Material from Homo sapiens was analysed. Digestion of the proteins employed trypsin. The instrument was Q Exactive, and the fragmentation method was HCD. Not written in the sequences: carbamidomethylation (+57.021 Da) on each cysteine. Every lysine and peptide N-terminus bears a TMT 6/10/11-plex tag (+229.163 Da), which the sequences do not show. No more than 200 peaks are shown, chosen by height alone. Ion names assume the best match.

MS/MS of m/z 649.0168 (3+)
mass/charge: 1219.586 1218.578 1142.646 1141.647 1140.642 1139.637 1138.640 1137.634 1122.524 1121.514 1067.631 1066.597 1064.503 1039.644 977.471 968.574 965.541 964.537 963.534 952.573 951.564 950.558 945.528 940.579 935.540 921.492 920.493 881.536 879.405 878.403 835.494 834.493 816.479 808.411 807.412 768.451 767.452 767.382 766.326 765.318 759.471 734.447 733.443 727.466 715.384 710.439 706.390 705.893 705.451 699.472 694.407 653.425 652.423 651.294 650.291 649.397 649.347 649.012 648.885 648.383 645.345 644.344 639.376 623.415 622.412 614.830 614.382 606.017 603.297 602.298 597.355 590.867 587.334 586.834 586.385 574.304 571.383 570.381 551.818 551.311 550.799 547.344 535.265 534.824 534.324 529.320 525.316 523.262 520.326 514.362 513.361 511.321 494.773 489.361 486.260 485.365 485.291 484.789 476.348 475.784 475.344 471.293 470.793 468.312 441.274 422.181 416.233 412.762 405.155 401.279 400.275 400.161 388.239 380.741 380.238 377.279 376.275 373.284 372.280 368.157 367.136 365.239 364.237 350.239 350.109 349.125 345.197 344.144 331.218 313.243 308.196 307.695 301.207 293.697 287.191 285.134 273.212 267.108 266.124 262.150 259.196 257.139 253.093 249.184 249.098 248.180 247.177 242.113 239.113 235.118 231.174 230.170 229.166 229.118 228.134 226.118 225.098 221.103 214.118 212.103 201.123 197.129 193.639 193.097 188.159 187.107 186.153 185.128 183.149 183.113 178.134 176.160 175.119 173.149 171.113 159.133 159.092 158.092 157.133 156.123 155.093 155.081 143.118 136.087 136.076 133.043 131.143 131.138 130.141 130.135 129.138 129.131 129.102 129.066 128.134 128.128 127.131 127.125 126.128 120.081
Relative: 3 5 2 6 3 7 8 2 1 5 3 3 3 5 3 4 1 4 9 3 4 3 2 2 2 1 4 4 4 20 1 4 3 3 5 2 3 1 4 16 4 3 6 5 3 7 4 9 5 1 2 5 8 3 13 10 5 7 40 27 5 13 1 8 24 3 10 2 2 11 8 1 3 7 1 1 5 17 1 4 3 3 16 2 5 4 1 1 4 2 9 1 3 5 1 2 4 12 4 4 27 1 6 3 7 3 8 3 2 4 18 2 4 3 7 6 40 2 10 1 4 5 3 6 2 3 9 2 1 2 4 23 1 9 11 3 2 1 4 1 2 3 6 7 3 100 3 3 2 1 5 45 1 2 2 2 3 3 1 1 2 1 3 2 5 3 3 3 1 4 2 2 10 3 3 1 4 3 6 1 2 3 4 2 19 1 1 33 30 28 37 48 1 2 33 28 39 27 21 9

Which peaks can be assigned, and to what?
175.119: y(1), 262.150: y(2), 422.181: y(3), 535.265: y(4), 765.318: y(6), 878.403: y(7), 977.471: y(8), 1064.503: y(9), 1121.514: y(10), 1218.578: y(11), 193.639: b(1)(2+), 614.382: b(3), 307.695: b(3)(2+), 727.466: b(4), 364.237: b(4)(2+), 412.762: b(5)(2+), 881.536: b(6), 441.274: b(6)(2+), 968.574: b(7), 484.789: b(7)(2+), 1067.631: b(8), 534.324: b(8)(2+), 590.867: b(9)(2+), 705.893: b(11)(2+), 158.092: y(1)-17, 405.155: y(3)-17, 468.312: b(2)-17, 597.355: b(3)-17, 710.439: b(4)-17, 950.558: b(7)-18, 475.784: b(7)-18(2+), 525.316: b(8)-18(2+), 639.376: b(10)-18(2+), 586.385: a(3), 699.472: a(4), 940.579: a(7), 1039.644: a(8), 649.012: p(3+), 242.113: internal PGS, 344.144: internal LDD, 133.043: Imm-C(cam), 230.170: tag ion, 126.128: tag reporter, 127.125: tag reporter, 127.131: tag reporter, 128.128: tag reporter, 128.134: tag reporter, 129.131: tag reporter, 129.138: tag reporter, 130.135: tag reporter, 130.141: tag reporter, 131.138: tag reporter, 131.143: tag reporter, 231.174: tag ion isotope, 308.196: b(3)(2+) isotope, 485.291: b(7)(2+) isotope, 534.824: b(8)(2+) isotope, 649.347: p(3+) isotope, 706.390: b(11)(2+) isotope, 766.326: y(6) isotope, 879.405: y(7) isotope, 1122.524: y(10) isotope, 1219.586: y(11) isotope

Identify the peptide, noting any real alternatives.
RVEIPGSVLDDLCSR, near certain, 99%

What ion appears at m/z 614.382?
At m/z 614.382: b(3), corresponding to the first 3 residues (RVE), charge 1+.

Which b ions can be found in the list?
b1, b3, b4, b5, b6, b7, b8, b9 and b11.

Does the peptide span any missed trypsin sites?
1 left uncut: after R1.

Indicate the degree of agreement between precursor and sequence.
The theoretical value, m/z 649.0173, yields a relative error of -0.8 ppm.